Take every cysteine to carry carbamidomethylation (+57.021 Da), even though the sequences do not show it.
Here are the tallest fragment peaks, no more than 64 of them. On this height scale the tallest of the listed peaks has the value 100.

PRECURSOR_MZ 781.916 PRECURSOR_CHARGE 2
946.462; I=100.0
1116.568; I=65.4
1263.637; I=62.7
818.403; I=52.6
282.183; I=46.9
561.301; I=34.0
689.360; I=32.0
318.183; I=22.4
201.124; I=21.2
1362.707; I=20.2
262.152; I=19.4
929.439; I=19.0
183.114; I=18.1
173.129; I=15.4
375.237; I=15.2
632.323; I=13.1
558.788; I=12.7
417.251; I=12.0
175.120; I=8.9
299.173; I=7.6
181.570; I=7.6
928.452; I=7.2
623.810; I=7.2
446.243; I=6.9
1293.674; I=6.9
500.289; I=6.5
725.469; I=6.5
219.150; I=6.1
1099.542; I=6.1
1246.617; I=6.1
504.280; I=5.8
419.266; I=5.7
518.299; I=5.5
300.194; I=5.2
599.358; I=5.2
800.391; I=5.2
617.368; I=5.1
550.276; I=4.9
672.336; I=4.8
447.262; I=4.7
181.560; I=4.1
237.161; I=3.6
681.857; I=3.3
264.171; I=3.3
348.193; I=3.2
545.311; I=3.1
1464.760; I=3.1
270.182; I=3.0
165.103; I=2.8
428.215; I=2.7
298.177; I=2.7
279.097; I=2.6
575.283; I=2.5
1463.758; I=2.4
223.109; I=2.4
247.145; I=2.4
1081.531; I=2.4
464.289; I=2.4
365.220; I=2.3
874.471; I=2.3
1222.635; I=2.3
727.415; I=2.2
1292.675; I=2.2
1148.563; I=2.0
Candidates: {"VTVFK[+42.0106]QEQGEISR": "99%"}
Modified residues: acetylation on K5 | Molecular formula: C68H111N19O23 | Explained intensity: 92% | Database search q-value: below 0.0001 | Protein: T-complex protein 1 subunit theta (CCT8, P47079) | Protein positions: 368-380 | Organism: Saccharomyces cerevisiae | Order not fixed by the main ion series: none
Peak labels:
173.129  a2
175.120  y1
183.114  b2-H2O
201.124  b2
219.150  internal-VF-CO
247.145  internal-VF
262.152  y2
282.183  b3-H2O
299.173  internal-K[+42.0106]Q
300.194  b3
318.183  internal-FK[+42.0106]
348.193  internal-TVF
375.237  y3
417.251  internal-VFK[+42.0106]
419.266  a4
428.215  internal-K[+42.0106]QE
446.243  internal-FK[+42.0106]Q
447.262  b4
504.280  y4
518.299  internal-TVFK[+42.0106]
545.311  internal-VFK[+42.0106]Q
550.276  y9-NH3^2
558.788  y9^2
561.301  y5
575.283  internal-FK[+42.0106]QE
599.358  b5-H2O
617.368  b5
623.810  y10-NH3^2
632.323  y10^2
672.336  y6-NH3
681.857  y11^2
689.360  y6
727.415  b6-H2O
800.391  y7-H2O
818.403  y7
874.471  b7
928.452  y8-H2O
929.439  y8-NH3
946.462  y8
1099.542  y9-NH3
1116.568  y9
1246.617  y10-NH3
1263.637  y10
1362.707  y11
1463.758  y12
1464.760  y12+i

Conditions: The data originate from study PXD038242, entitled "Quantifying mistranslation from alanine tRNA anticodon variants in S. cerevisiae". Sample organism: Saccharomyces cerevisiae. Recorded for this sample: material: cells; medium: medium lacking leucine and uracil. The protease here was trypsin. Acquisition: HCD on Orbitrap Eclipse.